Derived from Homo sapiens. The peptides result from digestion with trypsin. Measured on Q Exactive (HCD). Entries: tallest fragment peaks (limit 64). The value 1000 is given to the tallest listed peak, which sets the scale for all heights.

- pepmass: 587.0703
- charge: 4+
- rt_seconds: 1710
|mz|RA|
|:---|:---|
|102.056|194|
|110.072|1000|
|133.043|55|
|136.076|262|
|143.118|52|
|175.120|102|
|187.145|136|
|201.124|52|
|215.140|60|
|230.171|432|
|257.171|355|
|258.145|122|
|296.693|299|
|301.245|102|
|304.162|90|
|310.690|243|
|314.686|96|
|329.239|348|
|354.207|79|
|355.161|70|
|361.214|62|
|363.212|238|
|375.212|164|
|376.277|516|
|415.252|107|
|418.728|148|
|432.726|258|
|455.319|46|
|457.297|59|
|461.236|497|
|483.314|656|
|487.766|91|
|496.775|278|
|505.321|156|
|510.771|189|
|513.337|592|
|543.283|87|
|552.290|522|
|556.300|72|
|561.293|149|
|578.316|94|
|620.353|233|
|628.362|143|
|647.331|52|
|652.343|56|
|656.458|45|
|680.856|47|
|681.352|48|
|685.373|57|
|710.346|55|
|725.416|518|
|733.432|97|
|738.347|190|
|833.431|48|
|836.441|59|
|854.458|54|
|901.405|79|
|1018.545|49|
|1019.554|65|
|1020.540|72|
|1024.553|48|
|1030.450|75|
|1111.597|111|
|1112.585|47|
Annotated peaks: 376.277 [y1 +K(+229.16)]; 513.337 [y2 +H]; 257.171 [y2²⁺]; 628.362 [y3 +D]; 314.686 [y3²⁺]; 725.416 [y4 +P]; 363.212 [y4²⁺]; 854.458 [y5 +E]; 1111.597 [y8 +SGL]; 556.300 [y8²⁺]; 329.239 [b1 +(+229.16)-V]; 483.314 [b3 +PG]; 310.690 [b4²⁺ +H]; 375.212 [b5²⁺ +E]; 432.726 [b6²⁺ +D]; 461.236 [b7²⁺ +G]; 1020.540 [b8 +V]; 510.771 [b8²⁺]; 561.293 [b9²⁺ +T]; 354.207 [y4-H2O²⁺]; 836.441 [y5-H2O]; 418.728 [y5-H2O²⁺]; 552.290 [b9-H2O²⁺]; 652.343 [b11-H2O²⁺]; 680.856 [b12-H2O²⁺]; 301.245 [a1]; 455.319 [a3]; 187.145 [internal TI-CO]; 201.124 [internal VT]; 215.140 [internal TI]; 258.145 [internal GVT]; 102.056 [E immonium]; 110.072 [H immonium]; 230.171 [tag ion]; 681.352 [b12-H2O²⁺ iso1]
Proposed peptide: (+229.16)-VPGHEDGVTISGLEPDHK(+229.16) (0.99)
Modifications: a TMT 6/10/11-plex tag on the N-terminus and a TMT 6/10/11-plex tag on K18; Error: +3.9 ppm; Share of listed intensity explained: 74%; Taxon: Homo sapiens; Residues whose order the peaks leave open: P2-G3, S11-L13